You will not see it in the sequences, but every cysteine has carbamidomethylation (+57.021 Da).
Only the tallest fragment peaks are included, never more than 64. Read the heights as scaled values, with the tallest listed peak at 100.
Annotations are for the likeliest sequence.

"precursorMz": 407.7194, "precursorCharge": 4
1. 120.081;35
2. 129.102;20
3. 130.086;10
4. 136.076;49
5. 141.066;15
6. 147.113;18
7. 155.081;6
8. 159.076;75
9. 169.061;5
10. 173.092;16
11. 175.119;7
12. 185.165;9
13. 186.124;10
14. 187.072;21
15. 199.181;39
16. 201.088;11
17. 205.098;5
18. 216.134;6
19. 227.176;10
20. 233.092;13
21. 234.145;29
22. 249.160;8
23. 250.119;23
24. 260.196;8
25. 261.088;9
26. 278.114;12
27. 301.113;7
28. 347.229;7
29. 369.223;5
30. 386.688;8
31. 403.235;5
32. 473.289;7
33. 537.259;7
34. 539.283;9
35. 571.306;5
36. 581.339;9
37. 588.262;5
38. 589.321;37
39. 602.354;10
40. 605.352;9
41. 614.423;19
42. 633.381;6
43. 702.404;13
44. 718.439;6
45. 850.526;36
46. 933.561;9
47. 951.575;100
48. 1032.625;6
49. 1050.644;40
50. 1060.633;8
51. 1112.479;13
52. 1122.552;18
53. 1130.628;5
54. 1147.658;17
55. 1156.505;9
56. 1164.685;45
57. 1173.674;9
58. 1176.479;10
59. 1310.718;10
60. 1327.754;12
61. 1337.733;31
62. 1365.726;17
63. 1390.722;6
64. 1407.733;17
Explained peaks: 147.11 = y1; 234.15 = y2; 347.23 = y3; 581.34 = y5; 369.22 = y6++; 850.53 = y7; 951.58 = y8; 1050.64 = y9; 1164.69 = y10; 1327.75 = y11; 187.07 = b2; 301.11 = b3; 129.10 = y1-H2O; 130.09 = y1-NH3; 216.13 = y2-H2O; 933.56 = y8-H2O; 1032.63 = y9-H2O; 1147.66 = y10-NH3; 1310.72 = y11-NH3; 169.06 = b2-H2O; 159.08 = a2; 250.12 = int(NY-CO); 278.11 = int(NY); 136.08 = imm Y
First choice: DANYNVTLRPHISK [near certain]
Modified residues: none; Molecular formula: C71H114N22O22; Calculated mass: 1626.8478 Da; Cleavages seen: 11 of 13; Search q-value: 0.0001

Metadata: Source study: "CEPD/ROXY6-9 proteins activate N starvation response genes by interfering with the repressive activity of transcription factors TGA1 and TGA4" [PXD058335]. This sample is of Arabidopsis thaliana origin. Sample conditions: strain: Col-0; material: root; treatment: biotin 150 µM, 1 h; extract: streptavidin pull-down of biotinylated proteins. Protein cleavage by trypsin. The instrument in this experiment was Q Exactive HF. The software merged each recognised isotope cluster into one peak at charge 1.